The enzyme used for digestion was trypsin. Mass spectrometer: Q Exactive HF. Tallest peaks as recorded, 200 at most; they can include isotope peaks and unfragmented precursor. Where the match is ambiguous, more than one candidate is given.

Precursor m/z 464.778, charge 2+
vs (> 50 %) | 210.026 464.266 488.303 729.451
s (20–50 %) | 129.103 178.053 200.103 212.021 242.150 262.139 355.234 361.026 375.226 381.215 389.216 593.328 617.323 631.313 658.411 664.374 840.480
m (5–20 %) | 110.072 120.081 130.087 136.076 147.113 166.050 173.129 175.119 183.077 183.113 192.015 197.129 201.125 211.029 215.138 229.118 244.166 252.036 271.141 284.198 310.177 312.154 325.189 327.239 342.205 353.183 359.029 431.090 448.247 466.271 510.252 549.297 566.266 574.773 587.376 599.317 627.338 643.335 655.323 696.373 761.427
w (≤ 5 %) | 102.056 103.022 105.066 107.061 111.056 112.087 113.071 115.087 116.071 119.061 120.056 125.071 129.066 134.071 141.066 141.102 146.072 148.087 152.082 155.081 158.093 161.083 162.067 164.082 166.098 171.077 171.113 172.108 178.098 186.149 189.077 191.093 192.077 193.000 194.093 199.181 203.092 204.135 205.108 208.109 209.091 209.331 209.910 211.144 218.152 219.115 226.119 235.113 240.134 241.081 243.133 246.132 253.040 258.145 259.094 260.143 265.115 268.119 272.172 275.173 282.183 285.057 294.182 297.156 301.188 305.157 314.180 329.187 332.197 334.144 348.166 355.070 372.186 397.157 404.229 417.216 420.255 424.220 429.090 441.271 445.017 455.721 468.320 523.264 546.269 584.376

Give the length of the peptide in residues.
Peptide length = 9 residues.

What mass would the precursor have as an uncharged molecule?
It comes to 927.541 Da, via (m/z − 1.00728) × 2.

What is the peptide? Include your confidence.
AQAAVLLDK - 99%

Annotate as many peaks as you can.
| m/z | ion |
|---|---|
| 729.45 | y7 |
| 488.30 | y4 |
| 375.23 | y3 |
| 658.41 | y6 |
| 840.48 | y8-NH3 |
| 242.15 | int(AAV) |
| 200.10 | b2 |
| 262.14 | y2 |
| 355.23 | int(AAVL) |
| 129.10 | y1-H2O |
| 183.08 | b2-NH3 |
| 587.38 | y5 |
| 147.11 | y1 |
| 271.14 | b3 |
| 284.20 | int(AVL) |
| 130.09 | y1-NH3 |
| 420.26 | y8-H2O^2+ |
| 441.27 | int(VLLD) |
| 424.22 | b5-NH3 |
| 172.11 | a2 |

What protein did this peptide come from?
riboflavin kinase (CHLRE_01g025250v5, A0A2K3E6B3), residues 382 to 390.

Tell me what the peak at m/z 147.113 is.
Ion: y1. m/z: 147.113. Corresponds to the last residue (K), charge 1+.

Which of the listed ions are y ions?
y1, y2, y3, y4, y5, y6 and y7.